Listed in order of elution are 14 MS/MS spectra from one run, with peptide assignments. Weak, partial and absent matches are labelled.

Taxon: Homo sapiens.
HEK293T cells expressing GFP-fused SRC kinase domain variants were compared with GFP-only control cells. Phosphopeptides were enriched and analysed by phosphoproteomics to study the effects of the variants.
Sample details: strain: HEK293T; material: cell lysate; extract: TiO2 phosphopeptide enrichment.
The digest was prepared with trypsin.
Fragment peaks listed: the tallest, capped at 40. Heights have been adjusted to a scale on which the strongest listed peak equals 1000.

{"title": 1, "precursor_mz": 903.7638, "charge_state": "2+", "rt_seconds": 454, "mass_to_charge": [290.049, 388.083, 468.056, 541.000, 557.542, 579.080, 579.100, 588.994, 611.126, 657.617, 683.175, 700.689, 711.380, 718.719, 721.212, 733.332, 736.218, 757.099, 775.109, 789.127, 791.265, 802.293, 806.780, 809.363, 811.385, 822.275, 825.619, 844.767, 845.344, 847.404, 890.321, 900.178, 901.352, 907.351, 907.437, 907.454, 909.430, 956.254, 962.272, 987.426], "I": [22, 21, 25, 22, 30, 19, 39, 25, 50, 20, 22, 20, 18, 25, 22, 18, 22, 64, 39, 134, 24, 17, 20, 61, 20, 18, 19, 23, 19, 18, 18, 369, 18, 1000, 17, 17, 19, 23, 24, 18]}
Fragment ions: none made
Candidate sequences: none found

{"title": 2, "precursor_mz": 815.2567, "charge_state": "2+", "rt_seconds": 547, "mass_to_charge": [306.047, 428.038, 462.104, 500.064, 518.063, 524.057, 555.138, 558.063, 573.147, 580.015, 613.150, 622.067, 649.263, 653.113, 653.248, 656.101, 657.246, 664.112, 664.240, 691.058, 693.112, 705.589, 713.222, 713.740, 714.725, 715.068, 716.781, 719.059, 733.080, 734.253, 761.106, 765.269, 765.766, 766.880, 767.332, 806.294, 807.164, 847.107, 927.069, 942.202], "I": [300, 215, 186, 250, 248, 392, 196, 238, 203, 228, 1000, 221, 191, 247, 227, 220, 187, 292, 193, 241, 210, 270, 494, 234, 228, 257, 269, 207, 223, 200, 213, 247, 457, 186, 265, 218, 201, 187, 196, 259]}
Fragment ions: none made
Candidate sequences: no confident match

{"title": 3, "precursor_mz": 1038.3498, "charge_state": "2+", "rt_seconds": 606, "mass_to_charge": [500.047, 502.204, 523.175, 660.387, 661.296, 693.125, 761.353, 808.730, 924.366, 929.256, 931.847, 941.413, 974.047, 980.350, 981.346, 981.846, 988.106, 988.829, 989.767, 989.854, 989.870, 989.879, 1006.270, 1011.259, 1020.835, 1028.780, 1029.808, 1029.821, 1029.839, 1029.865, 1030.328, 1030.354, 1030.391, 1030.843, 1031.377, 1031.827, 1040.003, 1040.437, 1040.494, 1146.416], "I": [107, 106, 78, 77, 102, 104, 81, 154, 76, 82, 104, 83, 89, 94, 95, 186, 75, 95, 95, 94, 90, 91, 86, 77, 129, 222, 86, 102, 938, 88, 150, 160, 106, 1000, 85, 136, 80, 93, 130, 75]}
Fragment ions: none made
Candidate sequences: unidentified

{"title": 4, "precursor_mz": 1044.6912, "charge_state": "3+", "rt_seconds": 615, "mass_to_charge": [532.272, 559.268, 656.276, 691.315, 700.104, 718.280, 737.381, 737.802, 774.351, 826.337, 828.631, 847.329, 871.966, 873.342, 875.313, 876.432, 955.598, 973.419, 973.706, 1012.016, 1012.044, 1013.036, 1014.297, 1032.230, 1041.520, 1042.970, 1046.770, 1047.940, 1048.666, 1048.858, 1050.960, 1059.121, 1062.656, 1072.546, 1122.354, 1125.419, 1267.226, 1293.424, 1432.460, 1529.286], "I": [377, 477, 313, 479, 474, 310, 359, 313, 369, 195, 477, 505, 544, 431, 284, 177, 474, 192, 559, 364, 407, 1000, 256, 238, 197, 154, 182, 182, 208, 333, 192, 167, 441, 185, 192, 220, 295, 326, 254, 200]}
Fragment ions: none made
Candidate sequences: not identified

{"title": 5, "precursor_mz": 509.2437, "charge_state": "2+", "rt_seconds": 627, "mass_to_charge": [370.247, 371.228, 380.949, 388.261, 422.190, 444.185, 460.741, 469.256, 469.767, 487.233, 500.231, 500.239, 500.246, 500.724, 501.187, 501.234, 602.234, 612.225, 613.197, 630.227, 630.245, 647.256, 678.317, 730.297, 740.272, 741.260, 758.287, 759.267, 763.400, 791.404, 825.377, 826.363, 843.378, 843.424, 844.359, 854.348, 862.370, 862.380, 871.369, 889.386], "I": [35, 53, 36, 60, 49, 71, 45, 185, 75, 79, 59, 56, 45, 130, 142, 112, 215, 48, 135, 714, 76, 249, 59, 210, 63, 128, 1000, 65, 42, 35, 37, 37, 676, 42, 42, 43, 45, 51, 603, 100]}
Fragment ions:
| m/z | ion |
|---|---|
| 758.287 | b5 |
| 630.227 | b4 |
| 843.378 | y6-H2O |
| 871.369 | b6 |
| 602.234 | a4 |
| 730.297 | a5 |
| 501.187 | b3 |
| 613.197 | b4-NH3 |
| 500.724 | parent-NH3²⁺ |
| 741.260 | b5-NH3 |
| 740.272 | b5-H2O |
| 388.261 | y3 |
| 500.239 | parent-H2O²⁺ |
| 371.228 | y3-NH3 |
| 422.190 | y6-H2O²⁺ |
| 612.225 | b4-H2O |
| 854.348 | b6-NH3 |
| 844.359 | y6-NH3 |
| 370.247 | y3-H2O |
Candidate sequences:
1. RTY[Phospho]EQIK, probability 65%

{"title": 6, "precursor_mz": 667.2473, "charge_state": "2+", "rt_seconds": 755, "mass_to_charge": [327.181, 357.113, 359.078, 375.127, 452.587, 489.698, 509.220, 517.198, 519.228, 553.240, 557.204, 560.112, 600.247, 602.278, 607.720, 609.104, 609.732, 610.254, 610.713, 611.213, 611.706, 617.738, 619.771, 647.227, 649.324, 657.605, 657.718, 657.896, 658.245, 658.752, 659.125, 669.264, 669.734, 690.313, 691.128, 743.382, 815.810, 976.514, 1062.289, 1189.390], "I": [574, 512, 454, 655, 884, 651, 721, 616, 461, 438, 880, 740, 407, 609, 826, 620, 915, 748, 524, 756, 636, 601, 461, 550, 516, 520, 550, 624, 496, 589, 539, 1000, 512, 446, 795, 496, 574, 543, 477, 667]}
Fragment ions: none made
Candidate sequences: unassigned

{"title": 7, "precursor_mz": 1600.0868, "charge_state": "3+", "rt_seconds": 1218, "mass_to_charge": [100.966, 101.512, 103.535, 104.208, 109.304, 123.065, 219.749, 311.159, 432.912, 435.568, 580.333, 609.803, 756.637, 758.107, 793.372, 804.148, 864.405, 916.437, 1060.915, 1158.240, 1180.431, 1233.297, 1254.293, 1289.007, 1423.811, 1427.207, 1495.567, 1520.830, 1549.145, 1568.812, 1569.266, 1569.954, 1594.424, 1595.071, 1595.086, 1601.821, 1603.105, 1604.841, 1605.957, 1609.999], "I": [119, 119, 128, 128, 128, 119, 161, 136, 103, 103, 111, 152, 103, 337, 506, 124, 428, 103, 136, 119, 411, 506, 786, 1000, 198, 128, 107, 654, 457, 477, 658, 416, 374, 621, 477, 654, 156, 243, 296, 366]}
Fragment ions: none made
Candidate sequences: none found

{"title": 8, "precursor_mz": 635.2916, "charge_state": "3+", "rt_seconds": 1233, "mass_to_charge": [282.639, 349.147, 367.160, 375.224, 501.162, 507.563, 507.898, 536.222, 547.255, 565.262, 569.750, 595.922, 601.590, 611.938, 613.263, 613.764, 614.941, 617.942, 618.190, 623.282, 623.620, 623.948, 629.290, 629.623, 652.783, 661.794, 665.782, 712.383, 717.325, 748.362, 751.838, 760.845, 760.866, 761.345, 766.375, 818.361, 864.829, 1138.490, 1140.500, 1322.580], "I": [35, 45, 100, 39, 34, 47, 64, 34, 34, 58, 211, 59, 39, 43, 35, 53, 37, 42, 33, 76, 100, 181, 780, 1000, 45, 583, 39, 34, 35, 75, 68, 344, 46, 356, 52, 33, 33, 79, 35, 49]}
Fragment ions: none made
Candidate sequences: not identified

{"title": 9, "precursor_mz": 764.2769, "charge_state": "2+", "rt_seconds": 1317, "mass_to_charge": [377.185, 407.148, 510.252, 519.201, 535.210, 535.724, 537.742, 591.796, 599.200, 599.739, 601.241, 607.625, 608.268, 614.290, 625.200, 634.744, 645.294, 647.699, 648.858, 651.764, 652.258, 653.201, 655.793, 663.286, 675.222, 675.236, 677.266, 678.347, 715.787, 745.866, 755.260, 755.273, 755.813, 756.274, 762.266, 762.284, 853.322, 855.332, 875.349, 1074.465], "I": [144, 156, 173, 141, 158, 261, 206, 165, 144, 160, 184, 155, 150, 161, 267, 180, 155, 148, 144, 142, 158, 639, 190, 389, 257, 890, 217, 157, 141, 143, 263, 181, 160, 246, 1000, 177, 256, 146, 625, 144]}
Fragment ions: none made
Candidate sequences: no reliable match

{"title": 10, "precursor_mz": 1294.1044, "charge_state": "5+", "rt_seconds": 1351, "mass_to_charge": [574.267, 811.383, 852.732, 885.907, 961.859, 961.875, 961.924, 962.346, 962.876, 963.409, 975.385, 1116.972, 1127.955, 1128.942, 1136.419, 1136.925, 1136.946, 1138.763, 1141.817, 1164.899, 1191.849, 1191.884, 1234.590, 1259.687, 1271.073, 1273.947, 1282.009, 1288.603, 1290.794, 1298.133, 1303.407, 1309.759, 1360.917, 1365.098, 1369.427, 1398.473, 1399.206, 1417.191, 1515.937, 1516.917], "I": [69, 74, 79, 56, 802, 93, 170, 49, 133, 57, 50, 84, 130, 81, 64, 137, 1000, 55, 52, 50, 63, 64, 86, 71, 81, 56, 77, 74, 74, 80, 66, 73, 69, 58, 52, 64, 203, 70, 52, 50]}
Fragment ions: none made
Candidate sequences: unidentified

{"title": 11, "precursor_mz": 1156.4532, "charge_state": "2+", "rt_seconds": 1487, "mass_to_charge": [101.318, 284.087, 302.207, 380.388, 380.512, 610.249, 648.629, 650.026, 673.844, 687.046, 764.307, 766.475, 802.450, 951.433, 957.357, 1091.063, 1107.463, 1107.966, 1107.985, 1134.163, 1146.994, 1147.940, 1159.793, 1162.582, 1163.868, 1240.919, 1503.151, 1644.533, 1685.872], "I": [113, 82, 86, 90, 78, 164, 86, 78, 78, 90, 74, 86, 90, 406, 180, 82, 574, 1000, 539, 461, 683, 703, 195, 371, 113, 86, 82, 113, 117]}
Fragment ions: none made
Candidate sequences: unassigned

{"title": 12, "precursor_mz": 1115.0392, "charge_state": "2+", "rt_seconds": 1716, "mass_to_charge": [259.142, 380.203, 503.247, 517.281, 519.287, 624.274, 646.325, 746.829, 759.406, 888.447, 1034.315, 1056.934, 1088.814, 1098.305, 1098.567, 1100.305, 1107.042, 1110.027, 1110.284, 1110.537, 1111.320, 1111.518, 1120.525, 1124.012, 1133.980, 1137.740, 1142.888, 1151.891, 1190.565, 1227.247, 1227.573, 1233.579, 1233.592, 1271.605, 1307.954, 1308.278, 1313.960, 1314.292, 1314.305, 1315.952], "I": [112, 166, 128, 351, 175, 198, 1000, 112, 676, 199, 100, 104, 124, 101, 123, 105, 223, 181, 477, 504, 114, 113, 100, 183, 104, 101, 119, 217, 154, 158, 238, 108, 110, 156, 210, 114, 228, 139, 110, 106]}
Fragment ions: none made
Candidate sequences: unidentified

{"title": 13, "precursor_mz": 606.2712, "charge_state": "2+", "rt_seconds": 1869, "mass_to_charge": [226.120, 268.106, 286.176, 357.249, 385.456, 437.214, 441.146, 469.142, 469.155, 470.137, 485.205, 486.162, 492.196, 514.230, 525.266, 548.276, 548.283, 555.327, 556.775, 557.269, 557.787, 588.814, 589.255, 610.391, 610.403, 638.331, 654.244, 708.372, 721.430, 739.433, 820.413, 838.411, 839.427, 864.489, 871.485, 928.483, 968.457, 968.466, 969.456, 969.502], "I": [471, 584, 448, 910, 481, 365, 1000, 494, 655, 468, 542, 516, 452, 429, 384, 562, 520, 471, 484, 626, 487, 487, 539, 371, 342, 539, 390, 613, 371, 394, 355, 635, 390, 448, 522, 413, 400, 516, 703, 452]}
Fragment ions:
| m/z | ion |
|---|---|
| 357.249 | y3 |
| 708.372 | y6 |
| 486.162 | b4-H2O |
| 968.457 | y8 |
| 739.433 | y7-H3PO4 |
| 610.391 | y6-H3PO4 |
Candidate sequences:
1. ENMEAIS[Phospho]PLK, probability 75%

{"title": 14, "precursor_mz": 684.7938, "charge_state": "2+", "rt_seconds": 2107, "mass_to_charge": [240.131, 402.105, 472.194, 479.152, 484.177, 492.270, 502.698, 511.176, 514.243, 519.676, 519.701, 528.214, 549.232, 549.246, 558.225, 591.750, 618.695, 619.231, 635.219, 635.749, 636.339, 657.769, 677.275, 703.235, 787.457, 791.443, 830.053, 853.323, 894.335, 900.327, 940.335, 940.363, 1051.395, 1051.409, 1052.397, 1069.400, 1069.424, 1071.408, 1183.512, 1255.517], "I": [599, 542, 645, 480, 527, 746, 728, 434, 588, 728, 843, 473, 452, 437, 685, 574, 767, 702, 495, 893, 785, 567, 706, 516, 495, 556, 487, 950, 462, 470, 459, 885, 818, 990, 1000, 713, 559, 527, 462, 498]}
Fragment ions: none made
Candidate sequences: unknown